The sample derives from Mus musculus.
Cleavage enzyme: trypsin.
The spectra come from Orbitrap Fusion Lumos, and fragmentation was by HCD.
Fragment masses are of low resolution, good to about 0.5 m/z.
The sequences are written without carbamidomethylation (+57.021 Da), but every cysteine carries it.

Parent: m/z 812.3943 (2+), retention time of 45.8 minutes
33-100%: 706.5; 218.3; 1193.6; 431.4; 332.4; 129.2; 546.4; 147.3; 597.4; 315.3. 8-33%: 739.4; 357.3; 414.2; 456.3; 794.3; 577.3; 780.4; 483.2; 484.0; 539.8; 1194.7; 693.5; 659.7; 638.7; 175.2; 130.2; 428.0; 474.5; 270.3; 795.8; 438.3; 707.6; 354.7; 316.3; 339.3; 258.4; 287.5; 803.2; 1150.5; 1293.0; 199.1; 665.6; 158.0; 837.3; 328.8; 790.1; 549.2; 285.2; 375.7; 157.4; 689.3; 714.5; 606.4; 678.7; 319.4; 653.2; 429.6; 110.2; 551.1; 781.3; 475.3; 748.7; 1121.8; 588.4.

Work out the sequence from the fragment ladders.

The precursor ion at m/z 812.3943 carries charge 2+, so its neutral mass is 1622.774 Da.

Starting from water plus a proton (19.018), the y series reads from the C-terminus:
y1 147.3: +128.3 = K/Q
y2 218.3: +71.0 = A
y3 332.4: +114.1 = N
y4 431.4: +99.0 = V
y5 546.4: +115.0 = D
y6 659.7: +113.3 = L/I
MH+ - last y ion: 964.1 = a gap, not read here

From a start of one proton (1.007), the b ions read from the N-terminal end:
b2 285.2: +284.2 = possibly F + H, or H + M(+15.99), or K/Q + R
b3 414.2: +129.0 = E
b4 577.3: +163.1 = Y
b5 706.5: +129.2 = E
b6 837.3: +130.8 = M
b(n) 1193.6: +356.3 = a gap, not read here

Given the precursor mass, the b ion at 837.3 and the y ion at 659.7 break bonds that are 127.8 apart: K/Q

Reading, N- to C-terminus: {284.2}EYEM(K/Q)LDVNA(K/Q) (unresolved stretches are given as masses). Any L could be I.

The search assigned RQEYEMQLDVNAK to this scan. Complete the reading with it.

284.2 = RQ (calculated 284.160)
Peptide mass: 1622.772 Da (calculated).

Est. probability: 0.99
What each peak is: [(129.2, "a(1)"), (147.3, "y(1)"), (218.3, "y(2)"), (285.2, "b(2)"), (315.3, "y(3)-NH3"), (332.4, "y(3)"), (414.2, "b(3)"), (431.4, "y(4)"), (546.4, "y(5)"), (577.3, "b(4)"), (597.4, "b(9) 2+"), (659.7, "y(6)"), (689.3, "b(5)-NH3"), (706.5, "b(5)"), (707.6, "b(5) M+1"), (739.4, "b(12) 2+"), (837.3, "b(6)"), (1193.6, "b(9)"), (1194.7, "b(9) M+1")]